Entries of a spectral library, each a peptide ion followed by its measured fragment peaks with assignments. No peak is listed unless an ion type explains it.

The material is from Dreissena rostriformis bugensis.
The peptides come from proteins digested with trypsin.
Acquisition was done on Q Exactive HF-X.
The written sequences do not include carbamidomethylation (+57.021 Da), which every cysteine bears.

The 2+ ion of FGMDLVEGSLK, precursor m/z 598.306
peak 102.055 / 4 imm E
peak 104.053 / 27 imm M
peak 120.081 / 100 imm F
peak 129.102 / 16 y1-H2O
peak 130.087 / 7 y1-NH3
peak 147.113 / 14 y1
peak 177.102 / 13 a2
peak 201.123 / 6 int(SL)
peak 205.097 / 25 b2
peak 229.118 / 6 int(DL)
peak 247.075 / 7 int(MD)
peak 260.196 / 6 y2
peak 304.096 / 8 int(GMD)
peak 328.186 / 4 int(DLV)
peak 347.228 / 4 y3
peak 404.250 / 18 y4
peak 451.165 / 8 b4
peak 533.293 / 24 y5
peak 632.361 / 27 y6
peak 745.445 / 19 y7
peak 860.471 / 34 y8
peak 991.515 / 9 y9
peak 1048.535 / 25 y10
Estimated probability: 0.99

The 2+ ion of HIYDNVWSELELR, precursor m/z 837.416
peak 110.072 / 54 imm H
peak 136.076 / 26 imm Y
peak 158.093 / 8 y1-NH3
peak 159.091 / 7 imm W
peak 175.119 / 23 y1
peak 223.155 / 100 a2
peak 251.150 / 59 b2
peak 288.202 / 16 y2
peak 396.204 / 15 b3-H2O
peak 703.335 / 13 y11-H2O²⁺
peak 746.399 / 10 y6
peak 932.486 / 25 y7
peak 1145.588 / 20 y9
peak 1260.623 / 14 y10
peak 1423.686 / 65 y11
peak 1536.766 / 10 y12
Estimated probability: 0.99

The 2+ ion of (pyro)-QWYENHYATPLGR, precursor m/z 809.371
peak 102.055 / 11 imm E
peak 110.072 / 38 imm H
peak 136.076 / 100 imm Y
peak 143.117 / 13 int(LG-CO)
peak 171.112 / 20 int(LG)
peak 175.119 / 29 y1
peak 252.109 / 12 int(NH)
peak 293.113 / 22 int(YE)
peak 442.277 / 70 y4
peak 457.745 / 18 y8²⁺
peak 461.181 / 14 b3
peak 543.328 / 34 y5
peak 614.362 / 78 y6
peak 777.424 / 96 y7
peak 800.371 / 14 precursor-H2O²⁺
peak 800.862 / 31 precursor-NH3²⁺
peak 813.330 / 24 a6
peak 841.318 / 33 b6
peak 914.483 / 33 y8
peak 1004.388 / 25 b7
peak 1157.556 / 14 y10
Estimated probability: 0.99

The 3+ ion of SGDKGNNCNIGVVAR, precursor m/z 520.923
peak 133.043 / 19 imm C(cam)
peak 145.061 / 9 b2
peak 175.119 / 30 y1
peak 229.130 / 8 y2-NH3
peak 246.156 / 7 y2
peak 337.148 / 8 b7²⁺
peak 345.225 / 22 y3
peak 444.291 / 14 y4
peak 501.314 / 100 y5
peak 559.247 / 9 b6
peak 614.398 / 17 y6
peak 673.288 / 14 b7
peak 728.439 / 14 y7
peak 947.363 / 10 b9
Estimated probability: 0.99

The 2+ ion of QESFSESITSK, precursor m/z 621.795
peak 120.081 / 67 imm F
peak 129.102 / 97 y1-H2O
peak 130.086 / 70 y1-NH3
peak 147.113 / 100 y1
peak 230.114 / 18 a2
peak 234.145 / 24 y2
peak 328.113 / 16 b3-NH3
peak 335.192 / 33 y3
peak 535.313 / 16 y5
peak 612.788 / 27 precursor-H2O²⁺
peak 751.384 / 55 y7
peak 985.484 / 25 y9
Estimated probability: 0.99

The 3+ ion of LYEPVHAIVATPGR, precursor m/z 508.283
peak 110.072 / 36 imm H
peak 136.076 / 100 imm Y
peak 169.133 / 13 int(PV-CO)
peak 175.119 / 19 y1
peak 197.128 / 19 int(PV)
peak 209.104 / 15 int(HA)
peak 249.160 / 58 a2
peak 277.155 / 16 b2
peak 293.113 / 9 int(YE)
peak 312.166 / 11 y3-NH3
peak 329.192 / 16 y3
peak 334.187 / 10 int(PVH)
peak 405.225 / 10 int(PVHA)
peak 461.266 / 33 y9²⁺
peak 501.278 / 22 y5
peak 547.311 / 15 b10²⁺
peak 559.325 / 12 y11²⁺
peak 600.346 / 37 y6
peak 614.844 / 15 y12-H2O²⁺
peak 713.430 / 42 y7
peak 784.466 / 48 y8
peak 903.515 / 28 y9-H2O
peak 921.522 / 18 y9
Estimated probability: 0.99